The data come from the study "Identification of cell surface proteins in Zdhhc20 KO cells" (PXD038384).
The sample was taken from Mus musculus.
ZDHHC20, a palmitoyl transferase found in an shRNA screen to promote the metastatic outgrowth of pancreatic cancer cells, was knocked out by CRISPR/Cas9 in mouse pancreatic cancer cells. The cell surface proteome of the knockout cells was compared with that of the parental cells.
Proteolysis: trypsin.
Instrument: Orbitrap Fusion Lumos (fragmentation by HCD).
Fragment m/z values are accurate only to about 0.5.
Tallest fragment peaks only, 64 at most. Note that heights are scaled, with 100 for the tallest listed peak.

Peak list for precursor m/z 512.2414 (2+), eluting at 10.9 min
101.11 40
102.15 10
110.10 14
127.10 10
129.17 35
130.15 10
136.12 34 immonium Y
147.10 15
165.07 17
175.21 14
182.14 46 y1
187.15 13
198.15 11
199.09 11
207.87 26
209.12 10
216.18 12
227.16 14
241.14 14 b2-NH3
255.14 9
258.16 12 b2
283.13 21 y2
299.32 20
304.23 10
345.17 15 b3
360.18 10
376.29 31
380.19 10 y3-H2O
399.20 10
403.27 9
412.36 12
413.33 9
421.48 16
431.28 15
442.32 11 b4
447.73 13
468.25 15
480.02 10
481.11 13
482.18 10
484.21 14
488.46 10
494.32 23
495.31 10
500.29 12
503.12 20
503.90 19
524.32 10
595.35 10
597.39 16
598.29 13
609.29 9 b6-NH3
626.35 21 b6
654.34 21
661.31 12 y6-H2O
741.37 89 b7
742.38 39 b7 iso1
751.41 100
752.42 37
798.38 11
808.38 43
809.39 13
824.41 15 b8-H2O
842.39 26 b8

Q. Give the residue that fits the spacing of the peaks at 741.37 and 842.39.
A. gap=101.02; residue=threonine (T); residue mass=101.05

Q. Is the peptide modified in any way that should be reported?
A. No, none.

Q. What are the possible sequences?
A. TRSPPSDTY
Confidence in the match: 0.99

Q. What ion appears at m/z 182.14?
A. The identity of the m/z 182.14 peak is y1: the last residue (Y), charge 1+.